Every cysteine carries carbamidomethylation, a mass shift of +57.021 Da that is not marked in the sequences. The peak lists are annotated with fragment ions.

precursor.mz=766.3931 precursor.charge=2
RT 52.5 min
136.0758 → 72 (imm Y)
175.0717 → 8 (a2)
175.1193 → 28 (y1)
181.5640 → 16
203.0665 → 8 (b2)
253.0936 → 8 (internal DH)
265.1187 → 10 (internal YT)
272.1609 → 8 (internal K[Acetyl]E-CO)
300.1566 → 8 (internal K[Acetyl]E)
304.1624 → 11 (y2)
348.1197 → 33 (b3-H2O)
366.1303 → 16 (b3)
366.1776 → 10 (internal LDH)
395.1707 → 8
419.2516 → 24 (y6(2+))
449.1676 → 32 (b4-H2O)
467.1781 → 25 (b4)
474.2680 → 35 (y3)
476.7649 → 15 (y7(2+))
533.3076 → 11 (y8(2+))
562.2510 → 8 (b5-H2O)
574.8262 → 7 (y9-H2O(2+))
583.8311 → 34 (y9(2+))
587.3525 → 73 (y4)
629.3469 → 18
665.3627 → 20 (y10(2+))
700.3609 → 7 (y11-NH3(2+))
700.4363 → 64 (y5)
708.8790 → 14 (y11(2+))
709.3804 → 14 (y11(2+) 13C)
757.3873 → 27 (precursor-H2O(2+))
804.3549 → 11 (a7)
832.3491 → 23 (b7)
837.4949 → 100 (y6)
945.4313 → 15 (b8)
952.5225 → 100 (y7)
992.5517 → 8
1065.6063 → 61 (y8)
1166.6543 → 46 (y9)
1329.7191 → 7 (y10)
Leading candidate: DSYTLDHIIK[Acetyl]ER
ID confidence: very high
Modified residues: acetylation on K10
Calculated monoisotopic mass: 1530.7678 Da
Bonds covered: 11 of 11
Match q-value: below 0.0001
Protein: Pescadillo homolog (NOP7, P53261)
Species: Saccharomyces cerevisiae
Residues whose order the peaks leave open: none

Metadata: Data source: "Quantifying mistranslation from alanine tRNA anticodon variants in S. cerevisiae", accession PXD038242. The sample originates from Saccharomyces cerevisiae. Conditions of this sample: material: cells; medium: medium lacking leucine and uracil. Cleaved with trypsin. The mass spectrometer used was Orbitrap Eclipse, with HCD as the fragmentation method.